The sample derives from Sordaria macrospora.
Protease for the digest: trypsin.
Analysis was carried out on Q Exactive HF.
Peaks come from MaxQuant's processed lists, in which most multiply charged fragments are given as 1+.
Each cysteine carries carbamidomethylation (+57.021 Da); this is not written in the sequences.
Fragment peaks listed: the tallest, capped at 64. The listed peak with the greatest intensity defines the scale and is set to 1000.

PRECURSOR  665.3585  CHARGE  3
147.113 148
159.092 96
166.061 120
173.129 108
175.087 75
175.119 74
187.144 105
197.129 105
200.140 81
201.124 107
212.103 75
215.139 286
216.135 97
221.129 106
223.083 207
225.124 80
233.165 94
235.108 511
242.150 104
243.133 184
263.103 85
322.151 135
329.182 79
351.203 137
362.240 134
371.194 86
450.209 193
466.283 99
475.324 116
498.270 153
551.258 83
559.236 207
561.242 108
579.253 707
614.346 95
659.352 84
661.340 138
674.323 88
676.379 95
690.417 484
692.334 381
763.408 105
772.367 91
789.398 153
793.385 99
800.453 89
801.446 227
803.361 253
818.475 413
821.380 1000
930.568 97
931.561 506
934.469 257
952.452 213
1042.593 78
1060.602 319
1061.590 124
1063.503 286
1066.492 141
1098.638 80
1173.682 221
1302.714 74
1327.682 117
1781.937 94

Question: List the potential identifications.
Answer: (+27.99)-HGVQELEIELQSQLSKK
Est. probability: 90%
Other possibilities: none

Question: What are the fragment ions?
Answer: y1 = 147.113, b1 = 166.061, internal-LS-CO = 173.129, internal-LS = 201.124, internal-EL-CO = 215.139, internal-SK = 216.135, b2 = 223.083, internal-EL-H2O = 225.124, internal-LQ = 242.150, internal-EL = 243.133, b3 = 322.151, internal-LQS = 329.182, y3 = 362.240, internal-QEL = 371.194, b4 = 450.209, y8 2+ = 466.283, y4 = 475.324, a5 = 551.258, b5-H2O = 561.242, b5 = 579.253, prec-H2O 3+ = 659.352, b6-H2O = 674.323, y6 = 690.417, b6 = 692.334, a7 = 793.385, y7-NH3 = 801.446, b7-H2O = 803.361, y7 = 818.475, b7 = 821.380, y8 = 931.561, b8 = 934.469, y9-H2O = 1042.593, y9 = 1060.602, b9 = 1063.503, y10 = 1173.682

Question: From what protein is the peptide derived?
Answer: Keratin, type I cytoskeletal 9 (KRT9, P35527, Homo sapiens), residues 375 to 391.